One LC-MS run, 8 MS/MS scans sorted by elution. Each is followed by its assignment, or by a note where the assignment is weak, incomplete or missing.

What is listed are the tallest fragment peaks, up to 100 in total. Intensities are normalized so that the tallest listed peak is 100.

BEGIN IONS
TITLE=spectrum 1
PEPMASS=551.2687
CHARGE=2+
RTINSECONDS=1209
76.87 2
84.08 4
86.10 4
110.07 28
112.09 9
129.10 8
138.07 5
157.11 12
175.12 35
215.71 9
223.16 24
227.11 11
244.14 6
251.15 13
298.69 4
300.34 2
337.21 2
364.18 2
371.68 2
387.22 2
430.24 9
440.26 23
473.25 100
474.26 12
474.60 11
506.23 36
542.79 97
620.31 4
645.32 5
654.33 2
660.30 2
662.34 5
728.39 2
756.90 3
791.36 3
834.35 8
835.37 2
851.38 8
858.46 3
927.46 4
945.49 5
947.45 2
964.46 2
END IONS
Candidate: HIMMERER
Confidence in the match: probable
Competing matches: none
Modified residues: none
Chemical formula: C44H76N16O13S2
Peaks accounted for: immonium L/I = 86.10; immonium H = 110.07; immonium R-17 = 112.09; y1-18 = 157.11; y1 = 175.12; a2 = 223.16; b2 = 251.15; b3-18 = 364.18; y6-17 = 834.35; y6 = 851.38; y7-17 = 947.45; y7 = 964.46

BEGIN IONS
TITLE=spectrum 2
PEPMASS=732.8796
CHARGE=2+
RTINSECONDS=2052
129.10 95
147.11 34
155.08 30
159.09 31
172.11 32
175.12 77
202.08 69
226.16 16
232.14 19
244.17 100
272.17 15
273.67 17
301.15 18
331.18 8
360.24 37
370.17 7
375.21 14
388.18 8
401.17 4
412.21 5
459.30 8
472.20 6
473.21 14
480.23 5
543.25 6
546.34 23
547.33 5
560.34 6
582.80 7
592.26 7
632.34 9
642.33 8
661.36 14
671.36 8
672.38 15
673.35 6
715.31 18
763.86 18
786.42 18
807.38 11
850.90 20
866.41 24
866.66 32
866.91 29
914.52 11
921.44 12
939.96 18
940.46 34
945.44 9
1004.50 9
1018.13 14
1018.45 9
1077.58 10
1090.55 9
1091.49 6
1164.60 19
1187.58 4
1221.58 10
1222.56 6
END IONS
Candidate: SNVSYKNPSLMPK
Confidence in the match: secure
Competing matches: none
Modified residues: none
Chemical formula: C64H105N17O20S
Peaks accounted for: y1-18 = 129.10; y1 = 147.11; b2 = 202.08; y2-18 = 226.16; y2 = 244.17; b3 = 301.15; b4-18 = 370.17; y3 = 375.21; b4 = 388.18; b9-18^2+ = 480.23; y11^2+ = 632.34; y6 = 672.38; y7 = 786.42; y8 = 914.52; y9 = 1077.58; b10 = 1090.55; y10 = 1164.60; b11 = 1221.58

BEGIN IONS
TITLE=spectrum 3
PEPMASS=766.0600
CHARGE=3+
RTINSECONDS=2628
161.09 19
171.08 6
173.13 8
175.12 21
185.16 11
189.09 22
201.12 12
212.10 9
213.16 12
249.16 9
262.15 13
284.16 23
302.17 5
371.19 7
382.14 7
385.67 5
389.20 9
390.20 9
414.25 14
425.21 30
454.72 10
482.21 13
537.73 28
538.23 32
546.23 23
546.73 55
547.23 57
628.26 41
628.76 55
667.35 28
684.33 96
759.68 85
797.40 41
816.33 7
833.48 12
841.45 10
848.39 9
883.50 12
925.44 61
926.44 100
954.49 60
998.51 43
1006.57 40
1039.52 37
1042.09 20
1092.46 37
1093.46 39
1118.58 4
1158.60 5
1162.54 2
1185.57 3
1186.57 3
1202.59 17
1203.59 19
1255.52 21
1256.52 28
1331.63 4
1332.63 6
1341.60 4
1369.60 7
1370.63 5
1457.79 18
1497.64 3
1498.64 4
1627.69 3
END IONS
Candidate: TSLSPESHPIEDGITLSQKEK
Confidence in the match: probable
Competing matches: none
Modified residues: none
Chemical formula: C98H162N26O37
Peaks accounted for: a2 = 161.09; b2-18 = 171.08; b2 = 189.09; b3-18 = 284.16; b3 = 302.17; b4-18 = 371.19; b4 = 389.20; b7-18 = 684.33; y7 = 833.48; y15^2+ = 841.45; y17^2+ = 954.49; y13 = 1457.79
Likely also present: EDHGRGYFEYIEENKYSR, 3+, precursor 764.68. Ions: y1 = 175.12; y2 = 262.15; b3 = 382.14; y3 = 425.21; y5 = 667.35; y7 = 925.44

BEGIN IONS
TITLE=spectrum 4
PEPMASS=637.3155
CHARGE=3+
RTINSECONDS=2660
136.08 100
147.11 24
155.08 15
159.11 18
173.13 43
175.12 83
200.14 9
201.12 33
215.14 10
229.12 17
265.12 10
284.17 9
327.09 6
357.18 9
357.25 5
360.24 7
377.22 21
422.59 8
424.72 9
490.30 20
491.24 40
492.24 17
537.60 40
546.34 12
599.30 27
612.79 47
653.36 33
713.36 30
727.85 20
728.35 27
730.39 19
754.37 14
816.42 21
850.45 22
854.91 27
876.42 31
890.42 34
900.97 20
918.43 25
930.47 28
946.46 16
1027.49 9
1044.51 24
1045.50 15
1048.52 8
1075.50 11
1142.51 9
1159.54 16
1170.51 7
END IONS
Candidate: IADRGAEYVSAREWMR
Confidence in the match: probable
Competing matches: none
Modified residues: none
Chemical formula: C82H128N26O25S
Peaks accounted for: immonium Y = 136.08; y1 = 175.12; b7^2+ = 357.18; y6^2+ = 424.72; y3 = 492.24; y13^3+ = 537.60; y9^2+ = 599.30; b7 = 713.36; y12^2+ = 727.85; y12^2+ 13C = 728.35; y14-17^2+ = 854.91; b8 = 876.42; y15-17^2+ = 890.42; y7-17 = 918.43; b10-18 = 1044.51; b10-17 = 1045.50
Likely also present: LDNGGYYITTR, 2+, precursor 636.82. Ions: b2 = 229.12; y3 = 377.22; y4 = 490.30; y5 = 653.36; y6 = 816.42; y8 = 930.47; y10 = 1159.54

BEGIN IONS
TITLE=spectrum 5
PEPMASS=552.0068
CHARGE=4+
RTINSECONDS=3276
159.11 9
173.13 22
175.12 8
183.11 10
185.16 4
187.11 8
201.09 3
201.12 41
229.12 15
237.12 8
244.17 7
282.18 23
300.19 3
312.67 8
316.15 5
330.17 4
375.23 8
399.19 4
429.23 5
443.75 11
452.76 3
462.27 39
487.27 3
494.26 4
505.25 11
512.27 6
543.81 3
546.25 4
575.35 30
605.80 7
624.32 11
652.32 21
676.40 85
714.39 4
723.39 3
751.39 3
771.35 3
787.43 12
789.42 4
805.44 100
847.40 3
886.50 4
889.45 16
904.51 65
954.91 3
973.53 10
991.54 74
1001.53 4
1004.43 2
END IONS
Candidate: AAYLNMSEDPSHPSMALNTR
Confidence in the match: uncertain
Competing matches: none
Peaks accounted for: y1 = 175.12; y9-17^2+ = 505.25; y11^2+ = 605.80; y14^2+ = 771.35; y8 = 889.45
Likely also present: ISVETISSLR, 2+, precursor 552.82. Ions: b2 = 201.12; b3 = 300.19; y3 = 375.23; b4 = 429.23; y4 = 462.27; y5 = 575.35; y6 = 676.40; y7 = 805.44; y8 = 904.51; y9 = 991.54

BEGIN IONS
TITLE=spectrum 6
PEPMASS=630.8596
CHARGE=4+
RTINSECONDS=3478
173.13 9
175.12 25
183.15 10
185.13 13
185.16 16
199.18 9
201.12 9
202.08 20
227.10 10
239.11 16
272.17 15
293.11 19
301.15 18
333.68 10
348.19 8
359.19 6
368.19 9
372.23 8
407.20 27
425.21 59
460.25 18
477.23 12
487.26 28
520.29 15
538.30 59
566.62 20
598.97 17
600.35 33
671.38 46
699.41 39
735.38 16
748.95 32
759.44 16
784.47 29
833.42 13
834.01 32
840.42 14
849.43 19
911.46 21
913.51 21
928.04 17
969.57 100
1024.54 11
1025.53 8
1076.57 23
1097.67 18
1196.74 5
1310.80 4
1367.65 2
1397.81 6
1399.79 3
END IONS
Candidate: HTSVIQSTGLVSNVKPLSLVNQAK
Confidence in the match: secure
Competing matches: none
Modified residues: none
Chemical formula: C110H190N32O35
Peaks accounted for: y2-17 = 201.12; internal-SN = 202.08; b2 = 239.11; internal-VSN = 301.15; b6^2+ = 333.68; internal-STGL = 359.19; b7-18^2+ = 368.19; b4-18 = 407.20; b4 = 425.21; y4 = 460.25; b5-18 = 520.29; b5 = 538.30; y13^2+ = 699.41; b7-18 = 735.38; y14^2+ = 748.95; y7 = 759.44; y16^2+ = 834.01; b9 = 911.46; y18^2+ = 928.04; y9 = 969.57; b10 = 1024.54; y10 = 1097.67; y11 = 1196.74; y12 = 1310.80; y13 = 1397.81

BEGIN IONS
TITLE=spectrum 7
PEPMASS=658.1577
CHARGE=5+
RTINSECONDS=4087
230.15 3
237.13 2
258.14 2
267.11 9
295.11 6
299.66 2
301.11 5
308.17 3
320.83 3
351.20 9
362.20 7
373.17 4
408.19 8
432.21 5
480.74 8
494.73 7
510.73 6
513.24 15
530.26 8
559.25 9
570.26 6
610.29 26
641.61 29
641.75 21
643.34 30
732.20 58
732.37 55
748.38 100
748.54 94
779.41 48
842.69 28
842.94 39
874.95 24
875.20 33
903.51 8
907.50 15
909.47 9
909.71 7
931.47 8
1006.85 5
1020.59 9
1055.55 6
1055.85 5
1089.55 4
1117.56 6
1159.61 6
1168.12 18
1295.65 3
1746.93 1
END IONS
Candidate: TKDGQILPVPNVVVRDVACGANHTLVLDSQK
Confidence in the match: uncertain
Competing matches: none
Peaks accounted for: b2 = 230.15; y2-17 = 258.14; y3 = 362.20; b5 = 530.26; b6 = 643.34; y8 = 903.51; y22^2+ = 1168.12

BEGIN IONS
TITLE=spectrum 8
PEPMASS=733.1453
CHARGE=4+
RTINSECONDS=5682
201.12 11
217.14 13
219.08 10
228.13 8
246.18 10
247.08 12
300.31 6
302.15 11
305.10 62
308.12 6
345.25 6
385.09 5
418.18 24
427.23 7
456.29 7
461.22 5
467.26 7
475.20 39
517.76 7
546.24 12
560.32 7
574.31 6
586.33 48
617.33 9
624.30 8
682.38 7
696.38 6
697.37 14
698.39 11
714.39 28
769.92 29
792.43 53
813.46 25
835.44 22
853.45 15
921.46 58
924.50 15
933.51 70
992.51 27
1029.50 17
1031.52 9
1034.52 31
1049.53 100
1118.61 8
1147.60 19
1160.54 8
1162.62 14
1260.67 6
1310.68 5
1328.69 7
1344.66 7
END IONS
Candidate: SPLGGPDPAELLLMGSYLGKPGPPEPALR
Confidence in the match: probable
Competing matches: none
Modified residues: none
Chemical formula: C133H213N33O39S
Peaks accounted for: internal-LGG = 228.13; internal-LMG = 302.15; internal-GSY = 308.12; y4 = 456.29; y9^2+ = 467.26; b7 = 624.30; y6 = 682.38; y15^2+ = 769.92; y16^2+ = 835.44; y9 = 933.51; b11 = 1034.52; y11 = 1118.61; b12 = 1147.60; b13 = 1260.67
Likely also present: RLEEALMADMLAHVEELAR, 3+, precursor 733.04. Ions: y7 = 853.45; y8 = 924.50; b9 = 1029.50; b10 = 1160.54; b12 = 1344.66

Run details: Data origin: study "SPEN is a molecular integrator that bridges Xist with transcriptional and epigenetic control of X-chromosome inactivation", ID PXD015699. Organism(s): Mus musculus. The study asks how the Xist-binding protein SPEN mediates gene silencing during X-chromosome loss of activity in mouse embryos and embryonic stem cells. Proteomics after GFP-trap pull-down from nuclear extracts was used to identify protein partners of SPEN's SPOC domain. Sample conditions: material: nuclear extract; extract: GFP-trap immunoprecipitate. Digestion: trypsin. These are HCD spectra acquired on Q Exactive HF-X.